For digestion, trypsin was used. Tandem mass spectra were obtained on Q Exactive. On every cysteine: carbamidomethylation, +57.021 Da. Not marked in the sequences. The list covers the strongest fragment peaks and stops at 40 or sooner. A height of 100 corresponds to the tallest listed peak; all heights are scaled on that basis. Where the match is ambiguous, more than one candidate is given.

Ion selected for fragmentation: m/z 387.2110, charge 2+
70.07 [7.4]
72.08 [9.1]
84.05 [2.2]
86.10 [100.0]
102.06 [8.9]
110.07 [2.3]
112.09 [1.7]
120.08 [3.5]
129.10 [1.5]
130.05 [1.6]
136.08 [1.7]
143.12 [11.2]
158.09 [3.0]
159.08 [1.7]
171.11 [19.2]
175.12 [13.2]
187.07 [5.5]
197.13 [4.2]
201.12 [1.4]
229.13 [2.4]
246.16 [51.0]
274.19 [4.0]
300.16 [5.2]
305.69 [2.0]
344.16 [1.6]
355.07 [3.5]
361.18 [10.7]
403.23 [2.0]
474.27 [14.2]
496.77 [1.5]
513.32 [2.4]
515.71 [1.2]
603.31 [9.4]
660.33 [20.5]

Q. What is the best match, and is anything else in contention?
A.
#1 LGEIDAR (99%)

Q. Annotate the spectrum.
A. 84.05 [imm E-18], 86.10 [imm L/I], 102.06 [imm E], 112.09 [imm R-17], 143.12 [a2], 158.09 [y1-17], 159.08 [int GE-28], 171.11 [b2], 175.12 [y1], 187.07 [int GE], 229.13 [y2-17], 246.16 [y2], 300.16 [b3], 344.16 [y3-17], 361.18 [y3], 474.27 [y4], 603.31 [y5], 660.33 [y6]

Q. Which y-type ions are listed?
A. y1, y2, y3, y4, y5 and y6.

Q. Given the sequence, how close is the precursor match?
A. m/z (calc) = 387.2112; error = -0.6 ppm.